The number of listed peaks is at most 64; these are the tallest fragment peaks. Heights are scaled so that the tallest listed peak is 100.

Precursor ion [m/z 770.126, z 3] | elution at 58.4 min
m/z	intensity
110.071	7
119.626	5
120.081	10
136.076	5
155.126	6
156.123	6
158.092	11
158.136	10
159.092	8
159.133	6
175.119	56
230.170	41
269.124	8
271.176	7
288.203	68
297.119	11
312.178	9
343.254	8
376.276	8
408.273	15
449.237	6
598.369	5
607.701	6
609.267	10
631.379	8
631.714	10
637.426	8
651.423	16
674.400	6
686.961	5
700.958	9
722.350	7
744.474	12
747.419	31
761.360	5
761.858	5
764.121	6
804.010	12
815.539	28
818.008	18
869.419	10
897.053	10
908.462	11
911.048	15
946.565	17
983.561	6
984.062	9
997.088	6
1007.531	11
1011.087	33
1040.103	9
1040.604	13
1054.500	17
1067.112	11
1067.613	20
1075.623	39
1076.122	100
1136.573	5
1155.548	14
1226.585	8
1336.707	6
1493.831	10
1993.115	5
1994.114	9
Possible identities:
1. [TMT6plex]-LK[TMT6plex]DK[TMT6plex]EVSFWAELR: 99%
Formula: C99[13C]12H177N22[15N]3O27
Matched intensity: 50%
Bonds covered: 11 of 12
Protein match: Carboxylesterase 1D (Ces1d, Q8VCT4)
Species: Mus musculus
Measured neutral mass: 2307.356 Da
Interpreted peaks:
y_1 +R: 175.119
y_2 +L: 288.203
y_7: 908.462
y_8 +V: 1007.531
y_9 +E: 1136.573
y_10 +K[TMT6plex]: 1493.831
y_10^2+: 747.419
y_12^2+ +K[TMT6plex]D: 983.561
b_1 +[TMT6plex]-L: 343.254
b_3 +K[TMT6plex]D: 815.539
b_3^2+: 408.273
b_5^2+ +K[TMT6plex]E: 651.423
b_6^2+ +V: 700.958
b_7^2+ +S: 744.474
b_8^2+ +F: 818.008
b_9^2+ +W: 911.048
b_10^2+ +A: 946.565
b_11^2+ +E: 1011.087
y_1-17: 158.092
y_2-17: 271.176
p-18^3+: 764.121
F immonium: 120.081
W immonium: 159.092
tag ion: 230.170
y_12^2+ 13C: 984.062

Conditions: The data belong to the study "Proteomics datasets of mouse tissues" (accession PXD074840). Material from Mus musculus was analysed. Sample details: strain: C57BL/6N; sex: male and female mixed in TMT set. The proteins were cleaved with trypsin. Spectra from Orbitrap Exploris 240, fragmentation method HCD.